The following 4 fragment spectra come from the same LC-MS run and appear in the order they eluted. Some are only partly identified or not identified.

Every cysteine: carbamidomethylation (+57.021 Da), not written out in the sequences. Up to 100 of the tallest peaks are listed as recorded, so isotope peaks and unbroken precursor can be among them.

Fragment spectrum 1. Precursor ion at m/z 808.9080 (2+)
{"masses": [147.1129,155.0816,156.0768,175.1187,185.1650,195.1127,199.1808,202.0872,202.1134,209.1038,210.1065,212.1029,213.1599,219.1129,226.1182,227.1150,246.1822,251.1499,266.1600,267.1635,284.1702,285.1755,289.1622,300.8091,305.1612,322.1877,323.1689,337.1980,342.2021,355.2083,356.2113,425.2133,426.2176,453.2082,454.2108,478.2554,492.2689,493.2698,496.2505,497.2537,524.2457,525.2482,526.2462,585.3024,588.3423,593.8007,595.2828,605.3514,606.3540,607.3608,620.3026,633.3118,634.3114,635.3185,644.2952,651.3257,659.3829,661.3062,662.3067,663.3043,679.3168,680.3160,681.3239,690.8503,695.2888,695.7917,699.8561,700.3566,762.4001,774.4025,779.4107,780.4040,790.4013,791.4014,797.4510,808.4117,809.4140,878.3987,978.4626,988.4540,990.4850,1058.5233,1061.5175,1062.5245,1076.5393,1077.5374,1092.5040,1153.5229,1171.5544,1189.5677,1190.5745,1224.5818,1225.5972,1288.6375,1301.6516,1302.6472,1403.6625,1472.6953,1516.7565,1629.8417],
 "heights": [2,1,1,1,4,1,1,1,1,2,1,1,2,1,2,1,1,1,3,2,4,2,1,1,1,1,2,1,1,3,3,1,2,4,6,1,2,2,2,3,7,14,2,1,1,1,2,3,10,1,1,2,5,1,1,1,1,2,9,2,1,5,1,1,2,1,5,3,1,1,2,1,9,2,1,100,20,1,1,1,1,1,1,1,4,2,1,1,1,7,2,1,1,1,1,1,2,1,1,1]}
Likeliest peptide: FAPPQPAEPW(ox)SFVK, tentative; else FAPPQPAEP(ox)WSFVK, speculative
Positional isomers that this scan does not fully resolve.
Fragment assignments for the first candidate:
524.2457	b5-NH3
699.8561	y12++
1076.5393	y9
700.3566	y12++ isotope
779.4107	y6
1077.5374	y9 isotope
147.1129	y1
1301.6516	y11
1224.5818	b11
690.8503	y12-H2O++
246.1822	y2
651.3257	y11++
1058.5233	y9-H2O
219.1129	b2
1302.6472	y11 isotope
593.8007	y10-H2O++

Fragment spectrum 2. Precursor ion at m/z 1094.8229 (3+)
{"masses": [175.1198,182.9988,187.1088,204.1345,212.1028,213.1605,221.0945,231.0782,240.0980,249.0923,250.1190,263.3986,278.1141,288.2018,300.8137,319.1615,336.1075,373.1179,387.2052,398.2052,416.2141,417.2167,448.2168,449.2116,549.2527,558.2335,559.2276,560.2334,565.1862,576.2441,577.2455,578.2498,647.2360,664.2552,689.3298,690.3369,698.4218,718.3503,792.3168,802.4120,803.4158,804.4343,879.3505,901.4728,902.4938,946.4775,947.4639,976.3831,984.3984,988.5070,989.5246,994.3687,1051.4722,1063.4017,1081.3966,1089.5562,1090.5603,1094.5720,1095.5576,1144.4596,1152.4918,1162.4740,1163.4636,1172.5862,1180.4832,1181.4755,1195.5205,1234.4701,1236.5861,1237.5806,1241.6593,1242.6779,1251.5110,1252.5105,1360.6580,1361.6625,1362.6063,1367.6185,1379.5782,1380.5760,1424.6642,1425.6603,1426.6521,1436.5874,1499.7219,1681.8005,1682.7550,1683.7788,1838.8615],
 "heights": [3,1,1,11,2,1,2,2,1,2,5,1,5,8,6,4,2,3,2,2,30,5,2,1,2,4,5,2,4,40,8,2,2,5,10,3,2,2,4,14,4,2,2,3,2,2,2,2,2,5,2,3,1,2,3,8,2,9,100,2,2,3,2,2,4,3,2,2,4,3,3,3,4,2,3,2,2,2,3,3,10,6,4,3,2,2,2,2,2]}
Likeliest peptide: NYDGDVQSDSVAQGYGSLGMM(ox)TSVLICPDGK picked at isotope +2, good; else NYDGDVQSDSVAQGYGSLGM(ox)MTSVLICPDGK picked at isotope +2, speculative
Positional isomers that this scan does not fully resolve.
PTMs: oxidation on M21
Formula: C136H214N36O52S3
Residues the ladder does not order: N1-Y2, D3-D5, G16-L18, G30-K31
Fragment assignments for the first candidate:
576.2441	y5
416.2141	y4
802.4120	y7
204.1345	y2
1424.6642	y13
689.3298	y6
577.2455	y5 isotope
1089.5562	y10
1425.6603	y13 isotope
988.5070	y9
664.2552	b6
278.1141	b2
417.2167	y4 isotope
250.1190	a2
559.2276	y5-NH3
319.1615	y3
792.3168	b7
1236.5861	y11
803.4158	y7 isotope
1251.5110	b12
558.2335	y5-H2O
1180.4832	b11
1426.6521	y13 2nd isotope
565.1862	b5
690.3369	y6 isotope
1360.6580	y13-CH4SO
901.4728	y8
1162.4740	b11-H2O
373.1179	internal CPD
994.3687	b9
1081.3966	b10
1379.5782	b13
1237.5806	y11 isotope
1380.5760	b13 isotope
1436.5874	b14
1367.6185	y12
398.2052	y4-H2O
1090.5603	y10 isotope
1361.6625	y13-CH4SO isotope
1252.5105	b12 isotope
879.3505	b8
1234.4701	b12-NH3
1063.4017	b10-H2O
221.0945	internal M(ox)T-CO
1681.8005	y16
578.2498	y5 2nd isotope
249.0923	internal M(ox)T
560.2334	y5-NH3 isotope
647.2360	b6-NH3
387.2052	internal LIC
231.0782	internal M(ox)T-H2O
976.3831	b9-H2O
213.1605	internal VL
187.1088	y2-NH3

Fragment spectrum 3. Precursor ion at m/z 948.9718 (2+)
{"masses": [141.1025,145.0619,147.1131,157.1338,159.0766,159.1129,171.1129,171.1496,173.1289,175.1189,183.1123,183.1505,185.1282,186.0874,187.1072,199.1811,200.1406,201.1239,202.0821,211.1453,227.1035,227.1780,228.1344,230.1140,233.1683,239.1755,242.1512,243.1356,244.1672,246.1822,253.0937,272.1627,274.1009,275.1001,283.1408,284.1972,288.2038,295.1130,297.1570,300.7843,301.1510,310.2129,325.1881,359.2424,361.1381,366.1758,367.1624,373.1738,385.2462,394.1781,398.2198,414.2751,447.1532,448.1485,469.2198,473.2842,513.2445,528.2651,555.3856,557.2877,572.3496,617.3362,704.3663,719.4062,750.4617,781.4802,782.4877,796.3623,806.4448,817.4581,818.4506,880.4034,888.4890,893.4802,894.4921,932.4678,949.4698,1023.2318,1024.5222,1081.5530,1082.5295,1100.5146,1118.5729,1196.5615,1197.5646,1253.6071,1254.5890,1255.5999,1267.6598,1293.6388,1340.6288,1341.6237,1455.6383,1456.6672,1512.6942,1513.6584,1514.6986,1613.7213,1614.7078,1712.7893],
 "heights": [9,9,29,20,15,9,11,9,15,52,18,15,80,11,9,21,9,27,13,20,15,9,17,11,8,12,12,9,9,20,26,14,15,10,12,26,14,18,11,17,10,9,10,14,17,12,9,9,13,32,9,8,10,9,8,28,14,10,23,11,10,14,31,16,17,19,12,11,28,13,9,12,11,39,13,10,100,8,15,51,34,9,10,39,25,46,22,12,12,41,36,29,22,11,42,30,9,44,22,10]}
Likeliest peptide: IAVTGDSGN(deam)GMSSFVNALR, good
PTMs: deamidation on N9
Formula: C79H129N23O29S
Residues the ladder does not order: I1-A2
Fragment assignments:
185.1282	b2
175.1189	y1
1081.5530	y10
1253.6071	y12
1613.7213	y16
1512.6942	y15
1196.5615	y11
893.4802	y8
1340.6288	y13
1341.6237	y13 isotope
473.2842	y4
806.4448	y7
284.1972	b3
1197.5646	y11 isotope
1455.6383	y14
157.1338	a2
361.1381	internal TGDS
719.4062	y6
1024.5222	y9
274.1009	internal TGD
288.2038	y2
359.2424	y3
272.1627	internal AVT
385.2462	b4
557.2877	b6
572.3496	y5
1712.7893	y17
373.1738	internal VTGD

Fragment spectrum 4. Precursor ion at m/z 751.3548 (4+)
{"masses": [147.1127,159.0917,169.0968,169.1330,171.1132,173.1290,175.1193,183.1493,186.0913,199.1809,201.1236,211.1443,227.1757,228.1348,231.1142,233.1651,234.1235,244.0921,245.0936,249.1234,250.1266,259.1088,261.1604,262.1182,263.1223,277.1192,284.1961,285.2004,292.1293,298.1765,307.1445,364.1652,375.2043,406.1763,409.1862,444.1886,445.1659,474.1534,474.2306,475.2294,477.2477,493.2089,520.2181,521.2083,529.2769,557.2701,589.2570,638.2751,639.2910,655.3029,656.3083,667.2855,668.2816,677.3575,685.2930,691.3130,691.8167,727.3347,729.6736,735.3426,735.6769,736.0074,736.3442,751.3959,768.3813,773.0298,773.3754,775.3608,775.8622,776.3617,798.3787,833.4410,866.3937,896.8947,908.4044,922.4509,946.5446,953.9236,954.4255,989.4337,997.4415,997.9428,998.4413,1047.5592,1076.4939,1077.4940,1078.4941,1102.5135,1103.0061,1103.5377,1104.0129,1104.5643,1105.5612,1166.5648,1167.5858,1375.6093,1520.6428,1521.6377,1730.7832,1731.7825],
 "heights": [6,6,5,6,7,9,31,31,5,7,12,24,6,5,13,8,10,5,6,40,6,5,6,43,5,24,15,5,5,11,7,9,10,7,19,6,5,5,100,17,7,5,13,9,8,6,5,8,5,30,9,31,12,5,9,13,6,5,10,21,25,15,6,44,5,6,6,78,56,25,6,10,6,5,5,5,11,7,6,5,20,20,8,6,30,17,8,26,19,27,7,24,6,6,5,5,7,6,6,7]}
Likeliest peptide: EFFNFLPLSNQDPAPIRECHDPSDR picked at isotope +1, firm
PTMs: only the fixed ones
Formula: C132H193N37O42S
From protein: Propionyl-CoA carboxylase beta chain, mitochondrial (Pccb, A6I2G1)
Residues the ladder does not order: E1-F2, F3-F5, P7-L8, Q11-D12, P13-A14, P15-H20, P22-D24
Fragment assignments:
474.2306	y4
775.3608	y13++
775.8622	y13++ isotope
262.1182	internal FN
249.1234	a2
667.2855	b5-H2O
175.1193	y1
183.1493	internal LP-CO
655.3029	internal PLSNQD
1102.5135	y19++
735.6769	y19+++ isotope
776.3617	y13++ 2nd isotope
277.1192	b2
211.1443	internal LP
735.3426	y19+++
997.4415	y17++
997.9428	y17++ isotope
1103.0061	y19++ isotope
409.1862	internal FFN
475.2294	y4 isotope
736.0074	y19+++ 2nd isotope
691.3130	y11++
520.2181	b4-H2O
201.1236	internal LS
298.1765	internal PLS
234.1235	internal FN-CO
375.2043	internal NFL
656.3083	internal PLSNQD isotope
173.1290	internal LS-CO
685.2930	b5
521.2083	b4-NH3
998.4413	y17++ 2nd isotope
233.1651	internal FL-CO
953.9236	y16++
406.1763	b3-H2O
954.4255	y16++ isotope
261.1604	internal FL
736.3442	y19+++ 3rd isotope
691.8167	y11++ isotope
250.1266	a2 isotope
773.0298	y20+++
798.3787	b6
259.1088	b2-H2O
169.0968	internal PA
244.0921	internal QD
445.1659	internal SNQD
263.1223	internal FN isotope
589.2570	y5
896.8947	y15++

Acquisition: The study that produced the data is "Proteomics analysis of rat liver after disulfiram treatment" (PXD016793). Origin (species): Rattus norvegicus. Recorded for this sample: strain: Sprague-Dawley; material: liver; treatment: disulfiram; dose: 100 mg/kg body weight; medium: standard diet; time: 12 weeks. The peptides result from digestion with trypsin. These are HCD spectra acquired on Q Exactive.